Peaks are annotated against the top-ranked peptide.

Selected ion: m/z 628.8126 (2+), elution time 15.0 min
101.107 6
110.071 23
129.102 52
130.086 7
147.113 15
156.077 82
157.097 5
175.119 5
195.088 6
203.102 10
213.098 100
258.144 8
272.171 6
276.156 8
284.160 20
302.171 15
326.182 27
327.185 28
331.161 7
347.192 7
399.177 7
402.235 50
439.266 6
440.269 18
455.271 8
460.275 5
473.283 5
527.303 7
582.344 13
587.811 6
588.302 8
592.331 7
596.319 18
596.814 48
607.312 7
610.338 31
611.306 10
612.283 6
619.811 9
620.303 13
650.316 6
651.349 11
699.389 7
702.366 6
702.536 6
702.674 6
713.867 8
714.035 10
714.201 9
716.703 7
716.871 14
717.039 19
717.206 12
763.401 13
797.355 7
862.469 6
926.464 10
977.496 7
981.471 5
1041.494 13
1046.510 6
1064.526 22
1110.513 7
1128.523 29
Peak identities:
ion	m/z
y1 +K	147.113
y2 +E	276.156
y3 +A	347.192
y4 +L	460.275
y5 +M[+15.9949]	607.312
y7 +GV	763.401
y8 +Y	926.464
y9 +D	1041.494
y10 +S	1128.523
b3 +KSD	331.161
b6 +YGV	650.316
b7 +M[+15.9949]	797.355
b7 2+	399.177
b9 +LA	981.471
b10 +E	1110.513
y1-H2O	129.102
y1-NH3	130.086
y2-H2O	258.144
y8-CH4SO	862.469
y9-CH4SO	977.496
y10-CH4SO	1064.526
b10-CH4SO	1046.510
a1	101.107
parent-CH4SO 2+	596.814
parent-H2O 2+	619.811
parent-NH3 2+	620.303
ID: KSDYGVM[+15.9949]LAEK
Estimated confidence: 99%
Runners-up: none
Modifications: oxidation on M7; Calculated monoisotopic mass: 1255.6118 Da; Precursor error: -0.9 ppm; Matched intensity: 34%; Backbone bonds with an ion: 9 of 10; Protein match: Small ribosomal subunit protein uS4 (rpsD, B2UNG3); Protein's organism: Akkermansia muciniphila

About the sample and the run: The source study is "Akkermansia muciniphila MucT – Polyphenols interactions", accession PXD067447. This one is from Akkermansia muciniphila ATCC BAA-835. Sample conditions: strain: MucT (ATCC BAA-835); material: cells; medium: basal medium; treatment: vehicle control; time: 21 h. Protein digestion was performed with trypsin. Acquisition details: instrument Orbitrap Exploris 480, fragmentation HCD.